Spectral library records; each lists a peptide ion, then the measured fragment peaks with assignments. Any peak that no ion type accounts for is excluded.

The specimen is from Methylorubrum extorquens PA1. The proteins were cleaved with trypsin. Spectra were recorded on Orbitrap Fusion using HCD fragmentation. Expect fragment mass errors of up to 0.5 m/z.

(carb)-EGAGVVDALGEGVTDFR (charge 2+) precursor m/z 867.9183
productMz:173.18 h:978 assignment:b1
productMz:230.10 h:2077 assignment:b2
productMz:283.15 h:2055 assignment:b3-H2O
productMz:301.07 h:2761 assignment:b3
productMz:322.11 h:4126 assignment:y2
productMz:358.09 h:9999 assignment:b4
productMz:359.06 h:1697 assignment:b4 isotope
productMz:457.16 h:7157 assignment:b5
productMz:538.19 h:2197 assignment:y4 or b6-H2O
productMz:671.32 h:1025 assignment:b7
productMz:694.50 h:2424 assignment:y6
productMz:823.38 h:3205 assignment:y7
productMz:859.06 h:3967 assignment:p-H2O++
productMz:880.48 h:7284 assignment:y8
productMz:881.54 h:1251 assignment:y8 isotope
productMz:993.53 h:3527 assignment:y9
productMz:994.47 h:1422 assignment:y9 isotope
productMz:1064.58 h:1081 assignment:y10
productMz:1179.69 h:2812 assignment:y11 or b13-H2O
productMz:1278.64 h:3069 assignment:y12
productMz:1279.84 h:960 assignment:y12 isotope
Assignment confidence: high